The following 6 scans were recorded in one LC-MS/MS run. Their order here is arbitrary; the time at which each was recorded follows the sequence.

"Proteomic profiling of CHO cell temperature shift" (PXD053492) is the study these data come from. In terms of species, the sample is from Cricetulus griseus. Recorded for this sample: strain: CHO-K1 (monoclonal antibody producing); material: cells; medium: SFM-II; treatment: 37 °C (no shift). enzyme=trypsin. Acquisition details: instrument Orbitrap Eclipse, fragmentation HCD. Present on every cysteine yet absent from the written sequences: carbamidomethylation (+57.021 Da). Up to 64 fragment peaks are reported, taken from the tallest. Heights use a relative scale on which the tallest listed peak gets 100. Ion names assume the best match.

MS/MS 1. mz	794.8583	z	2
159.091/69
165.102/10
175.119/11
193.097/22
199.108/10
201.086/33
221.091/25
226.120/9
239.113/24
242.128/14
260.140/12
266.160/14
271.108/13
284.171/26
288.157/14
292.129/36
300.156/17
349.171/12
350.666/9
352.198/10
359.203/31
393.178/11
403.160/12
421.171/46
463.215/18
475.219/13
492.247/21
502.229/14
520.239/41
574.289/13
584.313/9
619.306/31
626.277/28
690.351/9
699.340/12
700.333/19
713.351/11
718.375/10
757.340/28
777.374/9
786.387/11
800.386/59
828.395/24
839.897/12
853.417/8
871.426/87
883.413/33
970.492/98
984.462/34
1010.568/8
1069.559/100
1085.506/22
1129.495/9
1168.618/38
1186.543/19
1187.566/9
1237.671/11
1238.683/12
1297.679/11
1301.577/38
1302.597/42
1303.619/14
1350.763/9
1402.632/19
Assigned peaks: W immonium at 159.091; y12+ at 1301.577; y9+ at 984.462; y8+ at 883.413; y5+ at 626.277; y10+ at 1085.506; y11+ at 1186.543; y13+ at 1402.632; y4+ at 463.215; b3+ at 403.160; a2+ at 260.140; y3+ at 349.171
Top hit: WTDTTTSGIYNSDK
P(correct): 0.99
RT: 56.5 min

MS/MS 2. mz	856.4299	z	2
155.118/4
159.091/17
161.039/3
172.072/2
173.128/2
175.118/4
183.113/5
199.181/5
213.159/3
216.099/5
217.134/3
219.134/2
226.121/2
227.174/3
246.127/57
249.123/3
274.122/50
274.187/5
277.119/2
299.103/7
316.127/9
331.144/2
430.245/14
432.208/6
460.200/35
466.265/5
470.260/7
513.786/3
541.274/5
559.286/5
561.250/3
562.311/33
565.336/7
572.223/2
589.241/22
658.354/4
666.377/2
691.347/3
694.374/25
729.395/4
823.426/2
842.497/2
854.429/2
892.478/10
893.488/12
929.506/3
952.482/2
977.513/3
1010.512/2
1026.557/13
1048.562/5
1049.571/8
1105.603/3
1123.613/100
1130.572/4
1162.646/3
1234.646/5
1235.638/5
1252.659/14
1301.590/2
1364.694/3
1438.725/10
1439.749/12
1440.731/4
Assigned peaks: y10+ at 1123.613; a2+ at 246.127; b2+ at 274.122; b3+ at 460.200; y10++ at 562.311; b4+ at 589.241; W immonium at 159.091; y3+ at 430.245; y11+ at 1252.659; y9+ at 1026.557; y12+ at 1438.725; internal WE at 316.127; internal PPSLAV at 565.336; a3+ at 432.208; y11-NH3+ at 1235.638; y11-H2O+ at 1234.646; internal PPSLA at 466.265; y4-H2O+ at 541.274; y4+ at 559.286; y6+ at 729.395; y5+ at 658.354; y9++ at 513.786; y8+ at 929.506; y10-H2O+ at 1105.603; a4+ at 561.250
Top hit: CLWEPPSLAVEPWK
P(correct): 0.99
RT: 114.7 min

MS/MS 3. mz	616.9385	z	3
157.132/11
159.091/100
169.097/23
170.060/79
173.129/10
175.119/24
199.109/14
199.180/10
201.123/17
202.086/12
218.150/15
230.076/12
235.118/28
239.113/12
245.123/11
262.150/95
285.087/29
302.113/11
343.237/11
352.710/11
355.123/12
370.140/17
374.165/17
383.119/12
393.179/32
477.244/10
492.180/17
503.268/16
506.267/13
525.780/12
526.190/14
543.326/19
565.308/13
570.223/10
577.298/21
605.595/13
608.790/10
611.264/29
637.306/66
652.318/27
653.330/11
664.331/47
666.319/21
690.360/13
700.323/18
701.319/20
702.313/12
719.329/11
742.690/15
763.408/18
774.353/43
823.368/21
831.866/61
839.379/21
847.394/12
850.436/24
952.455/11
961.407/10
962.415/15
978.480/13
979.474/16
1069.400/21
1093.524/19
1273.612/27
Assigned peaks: W immonium at 159.091; y15++ at 831.866; y6+ at 664.331; y14++ at 774.353; y3+ at 393.179; p-NH3+++ at 611.264; y8+ at 850.436; y12++ at 666.319; y15-NH3++ at 823.368; y5+ at 577.298; b9-NH3+ at 1069.400; y10+ at 1093.524; y7+ at 763.408; y9+ at 979.474; y4+ at 506.267; b2+ at 302.113; y4-NH3++ at 245.123
Top hit: WDSETHNESVSALMDK
P(correct): 0.99
RT: 63.7 min

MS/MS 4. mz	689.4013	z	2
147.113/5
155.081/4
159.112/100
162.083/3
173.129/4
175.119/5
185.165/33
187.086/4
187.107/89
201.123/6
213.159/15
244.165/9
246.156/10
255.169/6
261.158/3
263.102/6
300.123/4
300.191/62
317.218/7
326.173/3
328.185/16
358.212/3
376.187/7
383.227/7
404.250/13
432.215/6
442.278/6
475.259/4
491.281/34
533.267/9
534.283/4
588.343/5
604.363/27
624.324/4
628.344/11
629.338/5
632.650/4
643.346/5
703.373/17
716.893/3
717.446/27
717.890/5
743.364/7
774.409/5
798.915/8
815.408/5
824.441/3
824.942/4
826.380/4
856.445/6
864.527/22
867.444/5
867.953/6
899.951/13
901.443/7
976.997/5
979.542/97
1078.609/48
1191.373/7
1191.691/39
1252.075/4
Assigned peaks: a2+ at 159.112; y9+ at 979.542; b2+ at 187.107; b3+ at 300.191; y10+ at 1078.609; y11+ at 1191.691; y5+ at 491.281; internal VL-CO at 185.165; y6+ at 604.363; y7+ at 717.446; y8+ at 864.527; internal LVD at 328.185; internal VL at 213.159; y4+ at 404.250; y3+ at 317.218; internal DFL at 376.187; internal IS at 201.123; internal DF at 263.102; y1+ at 147.113; b6-H2O+ at 643.346; internal IS-CO at 173.129; internal FL at 261.158
Top hit: SVLVDFLISSGLK
P(correct): 0.99
RT: 125.5 min

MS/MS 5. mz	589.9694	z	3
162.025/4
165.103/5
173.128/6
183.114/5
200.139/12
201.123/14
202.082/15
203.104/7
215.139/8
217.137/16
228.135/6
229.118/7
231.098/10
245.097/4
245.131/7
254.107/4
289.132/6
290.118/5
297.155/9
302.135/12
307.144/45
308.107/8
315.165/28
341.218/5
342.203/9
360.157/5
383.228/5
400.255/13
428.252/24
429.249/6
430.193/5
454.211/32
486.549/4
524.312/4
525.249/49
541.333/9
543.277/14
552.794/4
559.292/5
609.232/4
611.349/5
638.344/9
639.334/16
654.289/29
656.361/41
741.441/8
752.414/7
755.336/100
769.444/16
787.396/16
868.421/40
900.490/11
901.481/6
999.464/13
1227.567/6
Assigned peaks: y6+ at 755.336; y4+ at 525.249; y2+ at 307.144; b6+ at 656.361; y7+ at 868.421; y3+ at 454.211; y5+ at 654.289; b3+ at 315.165; b4+ at 428.252; b7+ at 769.444; b6-NH3+ at 639.334; internal IM-CO at 217.137; internal SN at 202.082; b2+ at 201.123; y8+ at 999.464; a4+ at 400.255; internal TEA at 302.135; internal NL-CO at 200.139; b8+ at 900.490; internal TE at 231.098; internal LID at 342.203; b6-H2O+ at 638.344; b5+ at 541.333; b3-H2O+ at 297.155; internal IT at 215.139; internal FC at 308.107; b7-NH3+ at 752.414; internal IM at 245.131; internal TE-CO at 203.104; internal ID at 229.118; internal NL at 228.135; a2+ at 173.128; y10+ at 1227.567; y2-H2O+ at 289.132; internal NLI at 341.218; b2-H2O+ at 183.114; internal DIM at 360.157; y2-NH3+ at 290.118; b5-NH3+ at 524.312
Top hit: ISNLIDIMITEAFCK
P(correct): 0.99
RT: 137.2 min

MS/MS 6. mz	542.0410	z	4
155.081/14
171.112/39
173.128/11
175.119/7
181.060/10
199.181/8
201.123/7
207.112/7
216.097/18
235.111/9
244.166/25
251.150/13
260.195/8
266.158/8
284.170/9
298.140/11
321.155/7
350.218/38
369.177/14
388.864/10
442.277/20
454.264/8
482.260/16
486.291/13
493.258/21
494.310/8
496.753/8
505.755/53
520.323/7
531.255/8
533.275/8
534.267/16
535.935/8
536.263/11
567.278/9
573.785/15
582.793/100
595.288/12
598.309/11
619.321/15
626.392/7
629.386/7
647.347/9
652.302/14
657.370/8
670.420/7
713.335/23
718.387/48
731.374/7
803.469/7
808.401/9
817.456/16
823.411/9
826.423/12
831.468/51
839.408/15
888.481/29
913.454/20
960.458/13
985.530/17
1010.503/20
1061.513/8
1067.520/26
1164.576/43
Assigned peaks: y10++ at 582.793; y8++ at 505.755; y10+ at 1164.576; b2+ at 171.112; internal VLH at 350.218; y9+ at 1067.520; y5+ at 713.335; y7+ at 913.454; y8+ at 1010.503; b8+ at 817.456; y9++ at 534.267; internal PAEAL at 482.260; y10-H2O++ at 573.785; internal PG at 155.081; internal PAEA at 369.177; internal LH at 251.150; y6+ at 826.423; internal PAE at 298.140; y4+ at 598.309; internal SL-CO at 173.128; y10+++ at 388.864; y2+ at 284.170; internal PGPSLD at 567.278; y15++ at 823.411; y6-H2O+ at 808.401; y2-H2O+ at 266.158; y8-H2O++ at 496.753; internal SL at 201.123; b5+ at 520.323
Top hit: AVVLHPAEALPGPSLDQWHK
P(correct): 0.99
RT: 78.8 min